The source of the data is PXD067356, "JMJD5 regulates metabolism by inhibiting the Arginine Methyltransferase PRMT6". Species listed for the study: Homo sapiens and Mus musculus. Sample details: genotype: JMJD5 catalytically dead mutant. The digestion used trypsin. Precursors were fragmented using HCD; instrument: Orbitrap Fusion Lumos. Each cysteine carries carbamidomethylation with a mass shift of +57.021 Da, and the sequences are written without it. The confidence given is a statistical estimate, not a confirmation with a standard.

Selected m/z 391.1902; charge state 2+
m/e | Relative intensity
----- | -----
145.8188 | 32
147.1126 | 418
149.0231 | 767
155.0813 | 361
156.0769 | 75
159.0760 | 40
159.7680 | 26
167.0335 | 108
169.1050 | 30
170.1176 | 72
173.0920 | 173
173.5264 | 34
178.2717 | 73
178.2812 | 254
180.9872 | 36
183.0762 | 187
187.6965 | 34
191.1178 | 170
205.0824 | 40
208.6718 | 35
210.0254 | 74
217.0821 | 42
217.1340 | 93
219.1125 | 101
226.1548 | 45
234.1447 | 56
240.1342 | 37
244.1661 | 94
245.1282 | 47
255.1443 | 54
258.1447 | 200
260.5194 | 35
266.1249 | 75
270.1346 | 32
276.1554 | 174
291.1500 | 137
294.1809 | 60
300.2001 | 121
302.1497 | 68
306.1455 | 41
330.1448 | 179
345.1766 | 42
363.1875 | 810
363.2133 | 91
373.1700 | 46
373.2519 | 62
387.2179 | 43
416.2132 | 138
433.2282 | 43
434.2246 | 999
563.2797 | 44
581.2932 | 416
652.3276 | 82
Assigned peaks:
147.1126: y1 +K
276.1554: y2 +E
363.1875: y3 +S
434.2246: y4 +A
581.2932: y5 +F
291.1500: y5++
652.3276: y6 +A
258.1447: y2-H2O
345.1766: y3-H2O
416.2132: y4-H2O
563.2797: y5-H2O
183.0762: b2-H2O
330.1448: b3-H2O
173.0920: a2
159.0760: int(AS)
191.1178: int(AF-CO)
217.0821: int(SE)
219.1125: int(AF)
306.1455: int(FAS)
Proposed sequence: EAFASEK (confident)
Modified residues: none
Molecular formula: C34H52N8O13
Matched intensity: 58%
Bond coverage: 6 of 6
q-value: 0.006
Precursor neutral mass: 780.366 Da
Order taken from the database: none